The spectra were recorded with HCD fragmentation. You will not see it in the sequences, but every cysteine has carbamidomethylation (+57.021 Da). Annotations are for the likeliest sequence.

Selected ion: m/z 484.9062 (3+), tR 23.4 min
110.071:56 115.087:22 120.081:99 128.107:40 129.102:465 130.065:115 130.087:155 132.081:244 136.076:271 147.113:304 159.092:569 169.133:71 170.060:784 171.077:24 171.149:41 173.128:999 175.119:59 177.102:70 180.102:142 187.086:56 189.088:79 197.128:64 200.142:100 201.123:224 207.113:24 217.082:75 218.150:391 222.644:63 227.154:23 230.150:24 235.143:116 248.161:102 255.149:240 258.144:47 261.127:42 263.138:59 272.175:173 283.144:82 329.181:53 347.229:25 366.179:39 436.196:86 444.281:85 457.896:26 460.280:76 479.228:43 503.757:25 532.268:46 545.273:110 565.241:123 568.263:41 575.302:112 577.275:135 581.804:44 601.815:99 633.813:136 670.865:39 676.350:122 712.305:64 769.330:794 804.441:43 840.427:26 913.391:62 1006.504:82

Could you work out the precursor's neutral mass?
Computed: 1451.697 Da. Method: (m/z − 1.00728) × 3.

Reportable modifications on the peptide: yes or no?
Yes. Modification list: oxidation on M3.

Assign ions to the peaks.
147.11 y1+, 218.15 y2+, 460.28 y4+, 575.30 y5+, 676.35 y6+, 804.44 y7+, 1006.50 y9+, 503.76 y9++, 577.28 y10++, 633.81 y11++, 129.10 y1-H2O+, 130.09 y1-NH3+, 201.12 y2-NH3+, 329.18 y3-H2O+, 545.27 y10-CH4SO++, 568.26 y10-H2O++, 601.82 y11-CH4SO++, 272.18 a2+, 479.23 precursor-NH3+++, 159.09 imm. W

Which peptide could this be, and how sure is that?
WLM(ox)SDKTDLEAK
Probability: 0.99

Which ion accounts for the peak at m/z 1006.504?
At m/z 1006.504 the ion is y9+, which denotes the last 9 residues (SDKTDLEAK), charge 1+.

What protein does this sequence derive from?
Mannosyl-oligosaccharide 1,2-alpha-mannosidase IA (MAN1A1, P33908), residues 423 to 434.